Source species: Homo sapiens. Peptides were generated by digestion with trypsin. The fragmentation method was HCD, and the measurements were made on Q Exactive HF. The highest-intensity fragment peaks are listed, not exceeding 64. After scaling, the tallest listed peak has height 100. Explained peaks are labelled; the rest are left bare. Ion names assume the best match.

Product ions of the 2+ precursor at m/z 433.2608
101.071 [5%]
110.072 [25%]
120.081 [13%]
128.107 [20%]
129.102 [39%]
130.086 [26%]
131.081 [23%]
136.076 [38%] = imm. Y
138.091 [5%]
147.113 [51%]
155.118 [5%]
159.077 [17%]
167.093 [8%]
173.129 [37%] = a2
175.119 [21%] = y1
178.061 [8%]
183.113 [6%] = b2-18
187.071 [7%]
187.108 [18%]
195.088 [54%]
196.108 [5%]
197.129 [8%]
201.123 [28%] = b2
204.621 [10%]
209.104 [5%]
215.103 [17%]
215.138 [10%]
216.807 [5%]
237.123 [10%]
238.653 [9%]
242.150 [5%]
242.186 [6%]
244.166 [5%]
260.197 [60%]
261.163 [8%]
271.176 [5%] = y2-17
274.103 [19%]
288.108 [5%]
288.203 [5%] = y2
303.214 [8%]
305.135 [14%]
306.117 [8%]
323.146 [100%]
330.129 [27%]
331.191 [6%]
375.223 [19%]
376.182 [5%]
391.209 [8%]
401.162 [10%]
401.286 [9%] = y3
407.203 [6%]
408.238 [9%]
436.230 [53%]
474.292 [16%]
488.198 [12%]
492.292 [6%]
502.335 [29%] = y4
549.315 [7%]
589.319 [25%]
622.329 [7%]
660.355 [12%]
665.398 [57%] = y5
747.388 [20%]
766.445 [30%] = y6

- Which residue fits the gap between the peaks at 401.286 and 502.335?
  It works out to 101.049, which fits threonine (T) (residue mass 101.048).

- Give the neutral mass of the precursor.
  The m/z less the proton mass (1.00728), all multiplied by 2, is 864.507 Da.

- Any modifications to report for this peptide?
  No reportable modification.

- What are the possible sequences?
  VTYTLLR
Certainty: 99%
Runners-up: none
Probable second peptide in the scan: GHQLLSADVDIK (3+), giving y1 = 147.113, b2 = 195.088, y2 = 260.197, b3 = 323.146, y3 = 375.223, b4 = 436.230, y4 = 474.292, b5 = 549.315, y5 = 589.319, y6 = 660.355, y7 = 747.388